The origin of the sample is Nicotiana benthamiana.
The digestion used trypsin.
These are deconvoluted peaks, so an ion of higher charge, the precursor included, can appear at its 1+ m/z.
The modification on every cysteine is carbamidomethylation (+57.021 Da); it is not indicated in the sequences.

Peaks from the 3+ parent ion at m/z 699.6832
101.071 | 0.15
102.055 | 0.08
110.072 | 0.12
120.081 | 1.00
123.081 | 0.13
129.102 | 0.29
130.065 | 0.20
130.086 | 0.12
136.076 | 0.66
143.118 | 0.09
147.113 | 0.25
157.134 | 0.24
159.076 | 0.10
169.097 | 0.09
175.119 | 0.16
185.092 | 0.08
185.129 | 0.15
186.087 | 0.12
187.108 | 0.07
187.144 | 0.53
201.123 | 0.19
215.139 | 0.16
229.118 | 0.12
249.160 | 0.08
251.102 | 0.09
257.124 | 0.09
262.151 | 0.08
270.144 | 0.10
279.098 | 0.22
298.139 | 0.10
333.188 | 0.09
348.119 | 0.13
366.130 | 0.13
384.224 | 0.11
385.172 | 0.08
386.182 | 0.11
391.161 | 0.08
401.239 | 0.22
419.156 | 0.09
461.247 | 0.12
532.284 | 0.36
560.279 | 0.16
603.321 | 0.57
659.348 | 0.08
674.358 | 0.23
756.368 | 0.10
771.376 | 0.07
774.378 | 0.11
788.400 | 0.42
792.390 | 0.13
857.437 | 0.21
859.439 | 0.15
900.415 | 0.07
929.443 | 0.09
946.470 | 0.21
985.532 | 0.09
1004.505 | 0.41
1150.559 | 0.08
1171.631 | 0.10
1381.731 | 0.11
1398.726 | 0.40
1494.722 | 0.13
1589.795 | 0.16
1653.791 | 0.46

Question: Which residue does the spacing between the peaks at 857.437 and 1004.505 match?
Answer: Taking the difference yields 147.068, in agreement with phenylalanine (F), residue mass 147.068.

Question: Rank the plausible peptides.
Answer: ALAGTKDEAFFSANAAAQASR
Est. probability: 99%

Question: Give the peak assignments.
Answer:
- y1, 175.119
- y2, 262.151
- y3, 333.188
- y4, 461.247
- y5, 532.284
- y6, 603.321
- y7, 674.358
- y8, 788.400
- y9, 859.439
- y10, 946.470
- b2, 185.129
- b9, 857.437
- b10, 1004.505
- b15, 1494.722
- y8-NH3, 771.376
- y10-NH3, 929.443
- b16-H2O(2+), 774.378
- a2, 157.134
- int GT, 159.076
- int AN, 186.087
- int ANA, 257.124
- Imm-Q, 101.071
- Imm-E, 102.055
- Imm-F, 120.081

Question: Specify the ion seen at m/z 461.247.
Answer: m/z 461.247 is assigned as y4, that is, the last 4 residues (QASR), charge 1+.

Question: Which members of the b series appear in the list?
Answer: b2, b9, b10 and b15.

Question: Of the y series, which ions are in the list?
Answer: y1, y2, y3, y4, y5, y6, y7, y8, y9 and y10.